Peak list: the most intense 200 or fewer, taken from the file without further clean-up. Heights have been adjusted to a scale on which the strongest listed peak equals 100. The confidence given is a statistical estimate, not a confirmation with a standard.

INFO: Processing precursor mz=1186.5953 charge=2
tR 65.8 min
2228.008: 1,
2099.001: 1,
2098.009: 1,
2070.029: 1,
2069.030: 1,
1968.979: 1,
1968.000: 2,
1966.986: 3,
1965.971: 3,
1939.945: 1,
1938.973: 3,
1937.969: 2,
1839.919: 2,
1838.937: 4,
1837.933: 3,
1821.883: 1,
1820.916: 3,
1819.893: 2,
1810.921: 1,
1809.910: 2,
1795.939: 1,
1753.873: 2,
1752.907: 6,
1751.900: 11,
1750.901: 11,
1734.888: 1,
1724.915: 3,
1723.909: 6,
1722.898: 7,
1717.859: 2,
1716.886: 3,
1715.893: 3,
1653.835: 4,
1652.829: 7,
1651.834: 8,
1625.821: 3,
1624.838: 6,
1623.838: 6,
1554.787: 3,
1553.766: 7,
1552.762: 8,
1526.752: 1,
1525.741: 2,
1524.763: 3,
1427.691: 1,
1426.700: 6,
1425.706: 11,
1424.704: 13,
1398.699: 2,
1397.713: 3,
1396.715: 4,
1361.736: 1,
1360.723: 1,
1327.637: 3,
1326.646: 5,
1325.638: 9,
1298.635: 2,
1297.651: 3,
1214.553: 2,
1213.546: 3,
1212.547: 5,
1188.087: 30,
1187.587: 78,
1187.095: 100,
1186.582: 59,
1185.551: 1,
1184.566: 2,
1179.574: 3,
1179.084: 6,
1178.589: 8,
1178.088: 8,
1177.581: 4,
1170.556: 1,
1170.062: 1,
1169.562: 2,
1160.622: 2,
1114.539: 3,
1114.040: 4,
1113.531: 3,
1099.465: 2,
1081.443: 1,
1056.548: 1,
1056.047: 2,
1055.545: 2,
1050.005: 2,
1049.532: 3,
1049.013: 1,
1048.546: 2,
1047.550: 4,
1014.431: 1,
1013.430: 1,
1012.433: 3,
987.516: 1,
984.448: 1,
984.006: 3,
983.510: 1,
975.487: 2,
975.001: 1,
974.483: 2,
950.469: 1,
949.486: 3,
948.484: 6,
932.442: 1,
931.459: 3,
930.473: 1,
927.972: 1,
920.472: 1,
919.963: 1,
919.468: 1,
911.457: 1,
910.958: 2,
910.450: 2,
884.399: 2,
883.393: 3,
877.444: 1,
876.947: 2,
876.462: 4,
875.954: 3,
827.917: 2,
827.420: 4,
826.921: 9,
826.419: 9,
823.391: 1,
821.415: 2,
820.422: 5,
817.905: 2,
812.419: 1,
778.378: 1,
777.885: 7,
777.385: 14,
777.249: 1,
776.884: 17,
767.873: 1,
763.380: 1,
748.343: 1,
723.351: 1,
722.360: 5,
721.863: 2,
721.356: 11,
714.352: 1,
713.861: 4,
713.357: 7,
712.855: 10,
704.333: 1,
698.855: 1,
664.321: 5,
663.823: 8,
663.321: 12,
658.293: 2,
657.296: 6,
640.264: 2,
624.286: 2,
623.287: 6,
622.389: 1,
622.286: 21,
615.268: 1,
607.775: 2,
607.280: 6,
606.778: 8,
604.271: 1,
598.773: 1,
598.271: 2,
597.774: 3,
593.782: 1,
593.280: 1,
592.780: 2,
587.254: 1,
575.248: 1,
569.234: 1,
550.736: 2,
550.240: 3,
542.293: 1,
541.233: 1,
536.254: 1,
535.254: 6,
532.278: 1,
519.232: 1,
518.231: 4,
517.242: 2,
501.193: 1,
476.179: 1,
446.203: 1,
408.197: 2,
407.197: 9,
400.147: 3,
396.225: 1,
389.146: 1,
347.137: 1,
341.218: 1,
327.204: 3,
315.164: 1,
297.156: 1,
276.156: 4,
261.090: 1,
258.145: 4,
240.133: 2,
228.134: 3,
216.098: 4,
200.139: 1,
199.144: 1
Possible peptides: {"MMHTRPEESLLVQVVSQMEK": "99%"}
Formula: C100H170N28O32S3
Theoretical neutral mass: 2371.1698 Da
Share of listed intensity explained: 57%
Precursor neutral mass: 2371.176 Da
Identified fragments: 276.16 -> y2, 407.20 -> y3, 535.25 -> y4, 622.29 -> y5, 721.36 -> y6, 820.42 -> y7, 948.48 -> y8, 1047.55 -> y9, 1160.62 -> y10, 1715.89 -> y15, 1055.55 -> y18^2, 400.15 -> b3, 501.19 -> b4, 657.30 -> b5, 883.39 -> b7, 1012.43 -> b8, 1099.47 -> b9, 1212.55 -> b10, 606.78 -> b10^2, 1325.64 -> b11, 663.32 -> b11^2, 1424.70 -> b12, 712.86 -> b12^2, 1552.76 -> b13, 776.88 -> b13^2, 1651.83 -> b14, 826.42 -> b14^2, 1750.90 -> b15, 875.95 -> b15^2, 1837.93 -> b16, 919.47 -> b16^2, 1965.97 -> b17, 1049.01 -> b18^2, 1113.53 -> b19^2, 258.15 -> y2-H2O, 517.24 -> y4-H2O, 518.23 -> y4-NH3, 604.27 -> y5-H2O, 704.33 -> y6-NH3, 930.47 -> y8-H2O, 931.46 -> y8-NH3, 640.26 -> b5-NH3, 1081.44 -> b9-H2O, 597.77 -> b10-H2O^2, 767.87 -> b13-H2O^2, 817.91 -> b14-NH3^2, 1820.92 -> b16-NH3, 974.48 -> b17-H2O^2, 1396.72 -> a12, 1524.76 -> a13, 1623.84 -> a14, 1722.90 -> a15, 1177.58 -> p-H2O^2, 1178.09 -> p-NH3^2, 199.14 -> internal-VV, 200.14 -> internal-VQ-CO, 216.10 -> internal-SQ, 228.13 -> internal-VQ, 261.09 -> internal-ME, 297.16 -> internal-VSQ-H2O, 315.16 -> internal-VSQ, 327.20 -> internal-VQV, 341.22 -> internal-LVQ, 347.14 -> internal-SQM, 389.15 -> internal-QME, 446.20 -> internal-VSQM, 476.18 -> internal-SQME, 408.20 -> y3 M+1, 519.23 -> y4-NH3 M+1, 536.25 -> y4 M+1, 598.27 -> b10-H2O^2 M+1, 598.77 -> b10-H2O^2 M+2, 607.28 -> b10^2 M+1, 623.29 -> y5 M+1, 624.29 -> y5 M+2, 663.82 -> b11^2 M+1, 664.32 -> b11^2 M+2, 713.36 -> b12^2 M+1, 713.86 -> b12^2 M+2, 722.36 -> y6 M+1, 777.39 -> b13^2 M+1, 777.89 -> b13^2 M+2, 826.92 -> b14^2 M+1, 827.42 -> b14^2 M+2, 827.92 -> b14^2 M+3, 876.46 -> b15^2 M+1, 884.40 -> b7 M+1, 919.96 -> b16^2 M+1, 920.47 -> b16^2 M+2, 949.49 -> y8 M+1, 1013.43 -> b8 M+1, 1014.43 -> b8 M+2, 1048.55 -> y9 M+1, 1056.05 -> y18^2 M+1, 1056.55 -> y18^2 M+2, 1114.04 -> b19^2 M+1, 1114.54 -> b19^2 M+2, 1178.59 -> p-NH3^2 M+1, 1179.08 -> p-NH3^2 M+2, 1213.55 -> b10 M+1, 1214.55 -> b10 M+2, 1326.65 -> b11 M+1, 1397.71 -> a12 M+1, 1425.71 -> b12 M+1, 1426.70 -> b12 M+2, 1553.77 -> b13 M+1, 1624.84 -> a14 M+1, 1652.83 -> b14 M+1, 1653.84 -> b14 M+2, 1716.89 -> y15 M+1, 1723.91 -> a15 M+1, 1724.92 -> a15 M+2, 1751.90 -> b15 M+1, 1752.91 -> b15 M+2, 1838.94 -> b16 M+1, 1966.99 -> b17 M+1, 1968.00 -> b17 M+2

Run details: Cleaved with trypsin. Ions fragmented via HCD.